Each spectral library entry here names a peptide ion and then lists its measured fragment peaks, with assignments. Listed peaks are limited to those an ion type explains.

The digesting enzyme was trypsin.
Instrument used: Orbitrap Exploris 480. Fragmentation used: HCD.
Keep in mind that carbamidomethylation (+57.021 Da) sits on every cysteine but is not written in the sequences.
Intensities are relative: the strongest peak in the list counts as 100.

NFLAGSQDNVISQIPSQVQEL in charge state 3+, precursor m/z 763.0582
101.0710 46 immonium Q
102.0551 11 immonium E
120.0809 35 immonium F
132.1021 35 y1
216.0979 37 AGS internal
234.1236 38 a2
242.1497 14 LAG internal
243.1339 69 y2-18
261.1433 13 y2
262.1183 40 b2
295.1401 39 PSQ-18 internal
313.1508 72 PSQ internal
329.1840 12 ISQ internal
357.1798 9 VQE internal
371.1925 19 y3-18
375.2031 50 b3
389.2030 14 y3
412.2195 54 PSQV internal
446.2401 18 b4
540.2781 47 PSQVQ internal
669.3212 50 PSQVQE internal
718.3545 10 b7
782.4052 22 y7-18
783.3942 18 y7-17
800.4149 100 y7
913.5015 14 y8
947.4222 29 b9
1028.4792 12 b10-18
1029.4725 14 b10-17
1046.4917 63 b10
1142.5541 7 b11-17
1159.5762 17 b11
1356.6580 7 b13-18
1357.6520 8 b13-18+i
1374.6725 11 b13
1487.7456 11 b14
ID confidence: 0.99

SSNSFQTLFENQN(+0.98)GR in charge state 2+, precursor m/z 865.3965
101.0713 3 immonium Q
120.0810 9 immonium F
147.0768 4 a2
157.0610 4 b2-18
174.0872 4 SN-28 internal
175.0717 8 b2
175.1192 6 y1
184.0720 4 SN-18 internal
202.0823 11 SN internal
207.1123 3 SF-28 internal
212.1037 2 QT-18 internal
230.1141 3 QT internal
232.1407 61 y2
235.1076 3 SF internal
271.1042 7 b3-18
276.1346 6 FQ internal
289.1145 10 b3
330.1414 3 y3-17
347.1678 28 y3
349.1508 5 NSF internal
358.1363 22 b4-18
363.1669 4 SFQ internal
373.1518 4 FEN-18 internal
376.1469 24 b4
391.1626 6 FEN internal
458.1999 3 y4-17
475.2273 11 y4
477.2099 12 NSFQ internal
495.2203 9 a5
505.2049 18 b5-18
523.2153 8 b5
572.2492 4 y5-17
589.2698 32 y5
595.2859 4 y10-18^2
633.2611 5 b6-18
634.2487 6 b6-17
651.2739 7 b6
669.3096 2 y11-17^2
700.2974 4 y6-18
718.3123 50 y6
734.3120 9 b7-18
735.3023 6 b7-17
752.3225 8 b7
847.3906 12 b8-18
848.3732 17 b8-17
856.3893 4 p-18^2
856.8875 5 p-17^2
961.4452 4 y8-17
978.4659 65 y8
994.4642 3 b9-18
995.4424 3 b9-17
1061.5016 6 y9-18
1062.4952 6 y9-17
1079.5140 100 y9
1189.5641 12 y10-18
1190.5488 25 y10-17
1207.5730 70 y10
1336.6289 3 y11-18
1337.6228 4 y11-17
1354.6403 29 y11
1424.6543 3 y12-17
1441.6740 16 y12
ID confidence: 0.99

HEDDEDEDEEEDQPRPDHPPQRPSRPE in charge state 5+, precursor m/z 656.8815
101.0713 5 immonium Q
102.0551 100 immonium E
110.0714 11 immonium H
130.0500 10 y1-18
217.0816 13 ED-28 internal
227.0670 9 ED-18 internal
241.0820 7 EE-18 internal
245.0770 37 ED internal
259.0917 5 EE internal
267.1090 9 b2
342.0922 6 EDD-18 internal
355.1900 5 y9^3
360.1030 7 EDD internal
382.1370 5 b3
497.1624 27 b4
532.2881 8 y9^2
555.9583 17 y14^3
598.6445 20 y15^3
600.8157 59 y10^2
626.2049 45 b5
636.9881 24 y16^3
637.3204 32 y16^3+i
680.0010 48 y17^3
723.0156 95 y18^3
723.2139 5 b6-18
741.2300 64 b6
766.0302 55 y19^3
804.3754 84 y20^3
847.3878 15 y21^3
870.2757 22 b7
885.7305 5 y22^3
985.3013 21 b8
1114.3383 7 b9
ID confidence: 0.99

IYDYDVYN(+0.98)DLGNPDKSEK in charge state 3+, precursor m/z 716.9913
102.0552 12 immonium E
129.1026 29 y1-18
130.0865 5 y1-17
136.0760 100 immonium Y
147.1131 13 y1
187.1069 5 DV-28 internal
215.1027 4 DV internal
249.1601 78 a2
251.1027 13 YD-28 internal
276.1555 3 y2
277.1551 21 b2
279.0976 20 YD internal
341.1818 4 PDK internal
352.1854 3 y6^2
363.1874 8 y3
378.1656 7 YDV internal
392.1829 22 b3
394.1249 37 DYD internal
491.2831 9 y4
493.1927 17 DYDV internal
551.7692 6 y10^2
609.2875 16 y11^2
670.2807 3 b5
685.3499 3 y6-18
690.8188 29 y12^2
703.3636 26 y6
740.3540 16 y13^2
769.3463 3 b6
797.8691 16 y14^2
817.4117 7 y7
857.4092 3 y8-17
874.4241 16 y8
879.4009 20 y15^2
928.3992 6 b16-18^2
936.9135 41 y16^2
969.5037 5 y9-18
987.5103 15 y9
1009.4449 3 y17-18^2
1018.4480 22 y17^2
1102.5381 14 y10
1199.5577 3 y11-18
1200.5460 4 y11-17
1217.5671 38 y11
1362.6112 3 y12-18
1380.6362 26 y12
1479.7133 4 y13
ID confidence: 0.99

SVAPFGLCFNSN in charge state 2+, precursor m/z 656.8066
120.0810 43 immonium F
133.0433 8 immonium C(cam)
133.0610 58 y1
159.1131 58 a2
169.0972 8 b2-18
187.1080 100 b2
202.0822 21 y2-18
203.0664 19 y2-17
220.0932 33 y2
240.1337 6 b3-18
258.1451 28 b3
302.1503 15 PFG internal
316.1231 9 y3-18
317.1090 9 y3-17
331.1432 6 GLC internal
334.1360 15 y3
415.2361 18 VAPF internal
422.1492 11 CFN internal
464.1730 10 y4-17
484.2538 7 b5-18
509.1804 10 CFNS internal
541.2798 9 b6-18
575.2661 17 PFGLC internal
624.2074 14 y5-17
641.2323 16 y5
654.3576 8 b7-18
672.3680 8 b7
722.3377 13 PFGLCF internal
1038.4419 13 y9-17
1055.4598 26 y9
ID confidence: 0.99

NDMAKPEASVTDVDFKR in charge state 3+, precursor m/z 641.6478
102.0552 22 immonium E
104.0530 14 immonium M
120.0810 21 immonium F
175.1194 22 y1
202.0827 13 a2
230.0773 44 b2
332.6926 14 y5^2
361.1179 25 b3
432.1549 14 b4
440.7305 34 y7^2
463.7052 11 b9-18^2
565.3096 39 y4
635.9794 20 p-17^3
664.3790 36 y5
682.3445 93 y12^2
779.4059 53 y6
781.9136 16 y14^2
847.4333 20 y15^2
857.3857 11 b8
880.4536 100 y7
904.9475 11 y16^2
926.4041 32 b9-18
944.4155 35 b9
979.5234 12 y8
1066.5571 13 y9
1363.6907 18 y12
ID confidence: 0.99